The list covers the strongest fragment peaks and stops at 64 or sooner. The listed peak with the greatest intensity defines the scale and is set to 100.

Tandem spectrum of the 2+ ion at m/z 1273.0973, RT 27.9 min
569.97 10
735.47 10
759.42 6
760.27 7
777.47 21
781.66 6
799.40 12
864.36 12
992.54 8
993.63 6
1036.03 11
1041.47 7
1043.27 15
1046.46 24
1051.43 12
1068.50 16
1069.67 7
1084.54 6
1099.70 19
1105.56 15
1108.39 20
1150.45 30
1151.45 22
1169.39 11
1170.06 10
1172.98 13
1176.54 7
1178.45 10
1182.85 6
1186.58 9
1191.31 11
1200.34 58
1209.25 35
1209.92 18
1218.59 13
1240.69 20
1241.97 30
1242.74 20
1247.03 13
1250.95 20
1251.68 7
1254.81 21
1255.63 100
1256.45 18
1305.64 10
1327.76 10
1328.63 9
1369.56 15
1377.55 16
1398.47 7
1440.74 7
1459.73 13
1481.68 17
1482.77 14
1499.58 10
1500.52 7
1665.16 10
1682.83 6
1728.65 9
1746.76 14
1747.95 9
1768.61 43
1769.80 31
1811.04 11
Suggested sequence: SIEMHHEQLAEATPGDNVGFNVK plus a sodium ion in place of a proton (+21.982 Da), site not determined [0.90]
Measured neutral mass: 2544.180 Da
Ions assigned: 777.47 is y7; 1068.50 is y10; 1169.39 is y11; 1240.69 is y12; 1369.56 is y13; 1440.74 is y14; 1811.04 is y17; 1043.27 is y19^2; 1172.98 is y21^2; 735.47 is b6; 864.36 is b7; 992.54 is b8; 1105.56 is b9; 1176.54 is b10; 1305.64 is b11; 1768.61 is b16; 1150.45 is b21^2; 1200.34 is b22^2; 759.42 is y7-H2O; 760.27 is y7-NH3; 1051.43 is y10-NH3; 1099.70 is y20-H2O^2; 1459.73 is b13-H2O; 1084.54 is b20-H2O^2; 993.63 is b8+i; 1069.67 is y10+i; 1769.80 is b16+i

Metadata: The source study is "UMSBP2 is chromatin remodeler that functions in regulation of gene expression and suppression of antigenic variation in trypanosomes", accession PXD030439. organism=Trypanosoma brucei. Conditions of this sample: material: cell lysate; treatment: affinity pull-down with TbUMSBP2 bait; extract: high-salt eluate, SDS-PAGE gel band, tryptic digest. The proteins had been digested by trypsin. Acquisition details: instrument LTQ Orbitrap, fragmentation CID. MS2 resolution: low (0.5 m/z tolerance).